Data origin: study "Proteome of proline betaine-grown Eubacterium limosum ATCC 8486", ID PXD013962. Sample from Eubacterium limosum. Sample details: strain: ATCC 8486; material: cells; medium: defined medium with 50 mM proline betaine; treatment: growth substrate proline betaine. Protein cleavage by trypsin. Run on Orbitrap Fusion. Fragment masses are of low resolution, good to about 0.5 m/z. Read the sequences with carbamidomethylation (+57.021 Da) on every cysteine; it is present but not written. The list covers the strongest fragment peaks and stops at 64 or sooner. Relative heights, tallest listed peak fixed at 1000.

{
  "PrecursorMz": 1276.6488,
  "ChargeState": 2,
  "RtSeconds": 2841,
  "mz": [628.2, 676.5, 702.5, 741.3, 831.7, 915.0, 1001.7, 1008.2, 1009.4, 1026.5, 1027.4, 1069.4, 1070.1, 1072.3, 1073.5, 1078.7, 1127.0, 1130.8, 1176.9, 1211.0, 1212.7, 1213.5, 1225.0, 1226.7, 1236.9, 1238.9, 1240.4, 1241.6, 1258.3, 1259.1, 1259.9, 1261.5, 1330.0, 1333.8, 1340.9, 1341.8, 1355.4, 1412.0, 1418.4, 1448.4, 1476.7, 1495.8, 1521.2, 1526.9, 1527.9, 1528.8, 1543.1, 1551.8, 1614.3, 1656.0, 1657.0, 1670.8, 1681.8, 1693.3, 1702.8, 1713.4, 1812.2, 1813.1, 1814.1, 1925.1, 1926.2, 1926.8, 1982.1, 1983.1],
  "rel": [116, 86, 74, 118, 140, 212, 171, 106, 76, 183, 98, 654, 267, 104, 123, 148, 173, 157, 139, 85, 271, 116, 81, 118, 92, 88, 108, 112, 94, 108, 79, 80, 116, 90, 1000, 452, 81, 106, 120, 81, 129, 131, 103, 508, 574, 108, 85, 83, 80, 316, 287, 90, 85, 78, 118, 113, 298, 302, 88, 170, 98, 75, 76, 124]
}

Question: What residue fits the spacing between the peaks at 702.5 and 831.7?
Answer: The spacing of 129.2 matches glutamate (E), whose residue mass is 129.0.

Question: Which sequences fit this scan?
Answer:
1. WNDPDIGVEWPIEGLELLLSEK: confident

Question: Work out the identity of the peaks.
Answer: 702.5 y6, 741.3 b6, 831.7 y7, 1001.7 y9, 1009.4 b9-NH3, 1026.5 b9, 1027.4 b9 13C, 1069.4 y19++, 1127.0 y20++, 1130.8 y10, 1212.7 b10, 1213.5 b10 13C, 1340.9 y12, 1341.8 y12 13C, 1526.9 y13, 1527.9 y13 13C, 1551.8 b13, 1656.0 y14, 1657.0 y14 13C, 1812.2 y16, 1813.1 y16 13C, 1925.1 y17, 1926.2 y17 13C

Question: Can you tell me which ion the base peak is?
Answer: mz=1340.9; ion=y12; description=the last 12 residues (PIEGLELLLSEK), charge 1+

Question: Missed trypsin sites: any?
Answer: It has none.

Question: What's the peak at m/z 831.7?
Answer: For m/z 831.7, the assignment is y7: the last 7 residues (ELLLSEK), charge 1+.

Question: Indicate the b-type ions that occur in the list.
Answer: b6, b9, b10 and b13.